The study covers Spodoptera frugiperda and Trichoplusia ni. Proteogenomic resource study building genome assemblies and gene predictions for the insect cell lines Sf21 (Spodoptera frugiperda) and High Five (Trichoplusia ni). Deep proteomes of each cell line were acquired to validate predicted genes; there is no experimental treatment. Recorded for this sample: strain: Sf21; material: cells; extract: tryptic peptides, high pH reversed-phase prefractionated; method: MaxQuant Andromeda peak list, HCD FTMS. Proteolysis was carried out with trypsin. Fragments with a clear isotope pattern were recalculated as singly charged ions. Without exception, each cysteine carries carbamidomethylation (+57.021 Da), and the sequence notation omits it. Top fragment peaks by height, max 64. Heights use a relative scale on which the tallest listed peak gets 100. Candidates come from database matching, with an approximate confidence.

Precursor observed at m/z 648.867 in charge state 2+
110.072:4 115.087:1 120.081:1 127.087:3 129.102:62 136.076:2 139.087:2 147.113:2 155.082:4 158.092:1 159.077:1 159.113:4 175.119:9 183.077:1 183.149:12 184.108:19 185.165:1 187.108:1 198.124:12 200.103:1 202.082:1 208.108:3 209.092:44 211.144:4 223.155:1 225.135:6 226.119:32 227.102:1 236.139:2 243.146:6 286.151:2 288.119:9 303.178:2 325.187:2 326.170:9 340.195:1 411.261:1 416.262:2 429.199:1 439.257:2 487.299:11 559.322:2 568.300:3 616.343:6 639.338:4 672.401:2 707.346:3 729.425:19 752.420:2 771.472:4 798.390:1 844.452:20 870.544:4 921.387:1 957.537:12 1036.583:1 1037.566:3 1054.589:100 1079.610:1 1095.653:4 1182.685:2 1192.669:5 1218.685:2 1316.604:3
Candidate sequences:
1. NKPLDLEALQR [0.99]
PTMs: none
Molecular formula: C56H97N17O18
Theoretical neutral mass: 1295.7197 Da
Intensity explained: 55%
Cleavages seen: 10 of 10
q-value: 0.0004
Neutral mass: 1295.719 Da
Order not fixed by the main ion series: none
Fragment assignments:
175.12  y1
303.18  y2
416.26  y3
487.30  y4
616.34  y5
729.43  y6
844.45  y7
957.54  y8
1054.59  y9
1182.69  y10
243.15  b2
340.20  b3
158.09  y1-17
286.15  y2-17
1036.58  y9-18
1037.57  y9-17
225.14  b2-18
226.12  b2-17
183.15  PL-28 internal
211.14  PL internal
326.17  PLD internal
429.20  DLEA internal
439.26  PLDL internal
568.30  PLDLE internal
639.34  PLDLEA internal